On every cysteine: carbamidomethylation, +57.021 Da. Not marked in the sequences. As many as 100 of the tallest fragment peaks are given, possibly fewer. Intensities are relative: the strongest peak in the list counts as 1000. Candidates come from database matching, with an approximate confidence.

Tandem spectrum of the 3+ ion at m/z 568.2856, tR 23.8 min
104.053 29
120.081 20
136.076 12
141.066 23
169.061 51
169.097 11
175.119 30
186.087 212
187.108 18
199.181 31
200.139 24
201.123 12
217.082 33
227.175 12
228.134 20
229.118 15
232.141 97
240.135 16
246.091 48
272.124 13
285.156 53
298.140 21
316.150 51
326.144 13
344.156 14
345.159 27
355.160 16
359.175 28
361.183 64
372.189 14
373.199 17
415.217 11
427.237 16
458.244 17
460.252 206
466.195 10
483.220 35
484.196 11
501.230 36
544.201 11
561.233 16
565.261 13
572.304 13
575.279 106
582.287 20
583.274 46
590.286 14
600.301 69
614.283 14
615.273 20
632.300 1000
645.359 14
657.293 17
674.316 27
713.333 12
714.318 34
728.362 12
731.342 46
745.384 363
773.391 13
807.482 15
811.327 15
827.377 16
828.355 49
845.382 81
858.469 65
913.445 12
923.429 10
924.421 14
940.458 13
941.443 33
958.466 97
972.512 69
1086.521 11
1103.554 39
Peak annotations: y1 +R = 175.119; y2 +G = 232.141; y3 +E = 361.183; y4 +V = 460.252; y5 +D = 575.279; y6 +G = 632.300; y7 +I = 745.384; y7 2+ = 373.199; y8 +L = 858.469; y9 +N = 972.512; y10 +M = 1103.554; b2 +AN = 186.087; b3 +V = 285.156; b4 +S = 372.189; b5 +E = 501.230; b6 +V = 600.301; b7 +M = 731.342; b8 +N = 845.382; b9 +L = 958.466; y3-NH3 = 344.156; y6-NH3 = 615.273; y7-NH3 = 728.362; y10-NH3 = 1086.521; b2-NH3 = 169.061; b4-NH3 = 355.160; b5-H2O = 483.220; b6-H2O = 582.287; b6-NH3 = 583.274; b7-H2O = 713.333; b7-NH3 = 714.318; b8-H2O = 827.377; b8-NH3 = 828.355; b9-H2O = 940.458; b9-NH3 = 941.443; a6 = 572.304; internal VS-H2O = 169.097; internal VS = 187.108; internal LI-CO = 199.181; internal NL-CO = 200.139; internal EV-CO = 201.123; internal SE = 217.082; internal LI = 227.175; internal NL = 228.134; internal EV = 229.118; internal MN = 246.091; internal GDV = 272.124; internal VSE-H2O = 298.140; internal VSE = 316.150; internal VMN = 345.159; internal MNL = 359.175; internal VSEV = 415.217; internal VMNL = 458.244; imm(M) = 104.053
Best candidate: ANVSEVMNLIGDVEGR
Estimated probability: 0.99
Could also be: -
PTMs: none | Mass error: -0.4 ppm | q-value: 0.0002 | Source protein: Ribose-phosphate pyrophosphokinase (prs, Q9KQ22) | Protein positions: 199-214 | Species: Vibrio cholerae | Observed mass: 1701.835 Da

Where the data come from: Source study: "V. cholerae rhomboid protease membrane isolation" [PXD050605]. Sampled organism(s): Vibrio cholerae O1 biovar El Tor str. N16961. Cells lysed by French Press, membranes pelleted by ultracentrifugation, SDS-PAGE gel cut into 10 bands, in-gel trypsin digestion, nanoLC-MS/MS on Orbitrap Fusion Lumos, data-dependent acquisition. Experimental condition: strain: N16961; material: membrane fraction; fraction: gel band 10. Peptides were generated by digestion with trypsin. The spectra were recorded on Orbitrap Fusion Lumos.